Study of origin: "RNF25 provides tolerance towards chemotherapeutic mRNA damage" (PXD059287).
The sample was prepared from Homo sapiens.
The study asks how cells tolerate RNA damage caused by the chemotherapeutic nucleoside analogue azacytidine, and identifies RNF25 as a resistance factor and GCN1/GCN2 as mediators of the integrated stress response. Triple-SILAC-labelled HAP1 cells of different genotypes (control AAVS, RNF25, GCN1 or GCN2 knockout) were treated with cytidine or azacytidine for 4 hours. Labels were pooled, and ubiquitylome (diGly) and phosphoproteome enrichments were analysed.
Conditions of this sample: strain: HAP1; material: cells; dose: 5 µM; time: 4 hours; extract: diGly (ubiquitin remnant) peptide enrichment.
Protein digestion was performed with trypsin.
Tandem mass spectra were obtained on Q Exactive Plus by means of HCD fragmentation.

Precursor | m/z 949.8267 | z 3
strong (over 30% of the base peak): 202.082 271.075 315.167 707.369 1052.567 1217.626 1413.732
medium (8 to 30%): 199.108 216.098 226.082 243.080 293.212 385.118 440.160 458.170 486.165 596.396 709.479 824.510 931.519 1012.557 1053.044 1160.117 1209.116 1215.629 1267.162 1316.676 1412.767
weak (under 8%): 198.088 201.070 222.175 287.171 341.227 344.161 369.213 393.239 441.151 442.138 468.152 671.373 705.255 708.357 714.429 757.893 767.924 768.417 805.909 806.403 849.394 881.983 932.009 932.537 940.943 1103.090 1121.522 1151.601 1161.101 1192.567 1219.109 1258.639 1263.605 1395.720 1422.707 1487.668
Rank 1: SNLVDNTNQVEVLQR(+10.01)DPNSPLYSVK(+8.01)
Certainty: 99%
Calculated mass: 2846.4529 Da; Precursor error: +1.9 ppm; Matched intensity: 33%; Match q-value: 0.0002; Observed mass: 2846.458 Da
Peak labels:
202.082 b2
287.171 a3
315.167 b3
341.227 y3
344.161 int(TNQ)
714.429 y6
767.924 y13^2
881.983 y15^2
931.519 y16^2
1012.557 y9
1052.567 y18^2
1103.090 y19^2
1151.601 y20-17^2
1160.117 y20^2
1209.116 y21-17^2
1217.626 y21^2
1258.639 y22-17^2
1267.162 y22^2